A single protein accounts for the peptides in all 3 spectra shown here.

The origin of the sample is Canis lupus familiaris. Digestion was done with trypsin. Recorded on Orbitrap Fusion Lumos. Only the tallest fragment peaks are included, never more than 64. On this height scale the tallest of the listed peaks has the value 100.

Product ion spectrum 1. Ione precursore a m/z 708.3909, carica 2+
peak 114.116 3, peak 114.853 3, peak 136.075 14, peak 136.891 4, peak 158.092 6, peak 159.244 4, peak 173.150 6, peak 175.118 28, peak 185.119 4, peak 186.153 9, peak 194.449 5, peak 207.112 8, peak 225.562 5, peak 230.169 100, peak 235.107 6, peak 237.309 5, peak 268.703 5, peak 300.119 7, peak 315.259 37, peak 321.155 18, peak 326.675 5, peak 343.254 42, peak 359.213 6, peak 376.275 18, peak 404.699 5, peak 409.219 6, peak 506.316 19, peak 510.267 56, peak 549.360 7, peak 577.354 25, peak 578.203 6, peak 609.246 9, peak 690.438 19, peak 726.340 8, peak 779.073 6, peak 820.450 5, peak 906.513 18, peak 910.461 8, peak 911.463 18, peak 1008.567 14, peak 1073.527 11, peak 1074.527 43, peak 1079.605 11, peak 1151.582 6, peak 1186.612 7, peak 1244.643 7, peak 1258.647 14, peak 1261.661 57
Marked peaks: {"175.118": "y1", "409.219": "y3", "510.267": "y4", "726.340": "y6", "910.461": "y8", "1073.527": "y9", "343.254": "b1", "506.316": "b2", "577.354": "b3", "690.438": "b4", "906.513": "b6", "158.092": "y1-NH3", "321.155": "y2-NH3", "315.259": "a1", "549.360": "a3", "207.112": "int YA-CO", "235.107": "int YA", "136.075": "imm. Y", "230.169": "intact tag"}
Interpretation: (tmt)-IYAITDTAYR
Posterior probability: 0.99

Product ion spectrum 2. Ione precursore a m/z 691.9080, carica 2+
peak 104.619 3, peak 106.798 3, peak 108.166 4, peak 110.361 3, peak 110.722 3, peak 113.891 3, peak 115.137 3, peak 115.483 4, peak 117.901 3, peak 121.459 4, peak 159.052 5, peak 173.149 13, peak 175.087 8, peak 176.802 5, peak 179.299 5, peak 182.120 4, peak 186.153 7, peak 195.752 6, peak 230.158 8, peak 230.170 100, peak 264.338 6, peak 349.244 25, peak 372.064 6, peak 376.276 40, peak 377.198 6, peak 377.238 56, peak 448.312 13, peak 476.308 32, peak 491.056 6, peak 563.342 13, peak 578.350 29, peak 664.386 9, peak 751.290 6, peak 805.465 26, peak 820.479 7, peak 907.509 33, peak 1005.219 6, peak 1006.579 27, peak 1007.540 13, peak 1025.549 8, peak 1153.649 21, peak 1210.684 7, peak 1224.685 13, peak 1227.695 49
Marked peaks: {"376.276": "y1", "578.350": "y2", "820.479": "y4", "907.509": "y5", "1006.579": "y6", "377.238": "b1", "476.308": "b2", "563.342": "b3", "805.465": "b5", "1007.540": "b6", "349.244": "a1", "448.312": "a2", "230.170": "intact tag"}
Interpretation: (tmt)-FVSELW(ox)K(tmt)
Posterior probability: 0.90

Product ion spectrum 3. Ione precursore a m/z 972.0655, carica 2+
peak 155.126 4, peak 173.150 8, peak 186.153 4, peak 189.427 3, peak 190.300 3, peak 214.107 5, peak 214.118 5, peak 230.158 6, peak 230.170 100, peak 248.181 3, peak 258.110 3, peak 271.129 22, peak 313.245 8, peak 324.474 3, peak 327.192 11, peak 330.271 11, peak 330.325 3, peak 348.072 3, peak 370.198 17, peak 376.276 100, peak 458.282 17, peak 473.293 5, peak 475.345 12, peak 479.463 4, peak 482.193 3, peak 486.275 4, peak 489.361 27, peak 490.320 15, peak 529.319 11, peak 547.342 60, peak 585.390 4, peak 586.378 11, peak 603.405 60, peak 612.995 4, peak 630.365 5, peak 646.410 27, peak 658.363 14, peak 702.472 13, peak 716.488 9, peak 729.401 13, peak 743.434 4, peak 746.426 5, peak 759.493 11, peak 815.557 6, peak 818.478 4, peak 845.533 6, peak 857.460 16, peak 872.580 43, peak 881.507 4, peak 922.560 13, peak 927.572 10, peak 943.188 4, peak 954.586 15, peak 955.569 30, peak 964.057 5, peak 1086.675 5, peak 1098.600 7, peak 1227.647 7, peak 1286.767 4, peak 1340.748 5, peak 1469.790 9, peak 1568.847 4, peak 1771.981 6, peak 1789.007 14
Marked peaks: {"376.276": "y1", "475.345": "y2", "603.405": "y3", "716.488": "y4", "845.533": "y5", "1086.675": "y7", "743.434": "y11++", "458.282": "b1", "529.319": "b2", "658.363": "b3", "729.401": "b4", "857.460": "b5", "1098.600": "b7", "1227.647": "b8", "585.390": "y3-H2O", "586.378": "y3-NH3", "630.365": "a3", "230.170": "intact tag"}
Interpretation: (tmt)-K(succ)AEAQLQELQVK(tmt)
Posterior probability: 0.90

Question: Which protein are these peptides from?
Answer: Myosin-9 (MYH9, Q258K2).